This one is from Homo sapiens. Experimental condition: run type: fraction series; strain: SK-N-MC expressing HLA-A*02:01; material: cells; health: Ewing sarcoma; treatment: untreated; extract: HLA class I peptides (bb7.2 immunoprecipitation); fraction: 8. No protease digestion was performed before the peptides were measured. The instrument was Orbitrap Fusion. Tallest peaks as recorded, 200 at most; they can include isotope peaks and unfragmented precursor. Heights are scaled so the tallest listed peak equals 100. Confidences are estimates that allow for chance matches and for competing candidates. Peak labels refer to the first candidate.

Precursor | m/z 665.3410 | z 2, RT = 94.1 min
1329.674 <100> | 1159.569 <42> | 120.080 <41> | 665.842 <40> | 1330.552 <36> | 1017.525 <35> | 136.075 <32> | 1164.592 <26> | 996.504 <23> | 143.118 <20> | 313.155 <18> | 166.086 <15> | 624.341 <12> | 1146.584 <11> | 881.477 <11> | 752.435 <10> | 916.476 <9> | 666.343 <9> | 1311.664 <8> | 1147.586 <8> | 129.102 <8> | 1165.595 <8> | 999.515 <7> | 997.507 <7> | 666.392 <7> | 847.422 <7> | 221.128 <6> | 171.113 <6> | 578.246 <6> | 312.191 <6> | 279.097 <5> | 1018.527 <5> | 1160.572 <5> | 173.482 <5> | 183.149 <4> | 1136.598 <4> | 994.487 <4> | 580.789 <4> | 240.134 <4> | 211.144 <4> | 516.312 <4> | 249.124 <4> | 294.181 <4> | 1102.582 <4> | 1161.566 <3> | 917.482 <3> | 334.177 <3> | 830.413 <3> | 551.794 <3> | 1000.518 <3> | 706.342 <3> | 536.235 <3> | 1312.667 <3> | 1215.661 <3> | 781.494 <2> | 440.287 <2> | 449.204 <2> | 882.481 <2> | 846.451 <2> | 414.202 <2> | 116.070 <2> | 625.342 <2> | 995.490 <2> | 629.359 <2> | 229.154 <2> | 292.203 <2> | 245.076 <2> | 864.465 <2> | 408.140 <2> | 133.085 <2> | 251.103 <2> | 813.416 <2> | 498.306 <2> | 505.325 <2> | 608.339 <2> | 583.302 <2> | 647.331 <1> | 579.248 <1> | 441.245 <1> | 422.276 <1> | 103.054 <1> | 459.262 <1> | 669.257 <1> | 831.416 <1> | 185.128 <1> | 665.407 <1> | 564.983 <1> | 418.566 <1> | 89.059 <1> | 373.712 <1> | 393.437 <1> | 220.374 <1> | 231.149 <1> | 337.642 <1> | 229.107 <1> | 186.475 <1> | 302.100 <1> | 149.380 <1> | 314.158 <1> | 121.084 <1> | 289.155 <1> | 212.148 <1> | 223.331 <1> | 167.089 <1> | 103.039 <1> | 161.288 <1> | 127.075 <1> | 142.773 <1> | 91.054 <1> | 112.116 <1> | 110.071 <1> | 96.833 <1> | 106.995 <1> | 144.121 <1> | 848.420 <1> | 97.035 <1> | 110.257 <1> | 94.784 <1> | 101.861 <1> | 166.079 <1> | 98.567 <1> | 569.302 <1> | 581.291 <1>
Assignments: 166.086 y1 +F, 313.155 y2 +F, 414.202 y3 +T, 624.341 y5 +PL, 752.435 y6 +K, 881.477 y7 +E, 441.245 y7(2+), 996.504 y8 +D, 1159.569 y9 +Y, 171.113 b2 +GL, 334.177 b3 +Y, 449.204 b4 +D, 578.246 b5 +E, 706.342 b6 +K, 916.476 b8 +PL, 1017.525 b9 +T, 1164.592 b10 +F, 999.515 b9-H2O, 1146.584 b10-H2O, 143.118 a2, 1136.598 a10, 1329.674 precursor, 183.149 internal-PL-CO, 211.144 internal-PL, 221.128 internal-TF-CO, 245.076 internal-DE, 249.124 internal-TF, 251.103 internal-YD-CO, 279.097 internal-YD, 294.181 internal-PLT-H2O, 312.191 internal-PLT, 408.140 internal-YDE, 440.287 internal-KPLT, 459.262 internal-PLTF, 536.235 internal-YDEK, 120.080 imm F, 136.075 imm Y, 121.084 imm F 13C, 144.121 a2 13C, 167.089 y1 13C, 212.148 internal-PL 13C, 314.158 y2 13C, 579.248 b5 13C, 625.342 y5 13C, 882.481 y7 13C, 917.482 b8 13C, 997.507 y8 13C, 1000.518 b9-H2O 13C, 1018.527 b9 13C, 1147.586 b10-H2O 13C, 1160.572 y9 13C, 1161.566 y9 13C2, 1165.595 b10 13C
Matches: {"GLYDEKPLTFF": "high"}
Monoisotopic mass: 1328.6653 Da
Precursor mass error: +1.6 ppm
Matched intensity: 72%
Bonds covered: 8 of 10
Protein match: Nuclear exosome regulator NRDE2 (NRDE2, Q9H7Z3)
Stretches of unproven order: G1-L2, P7-L8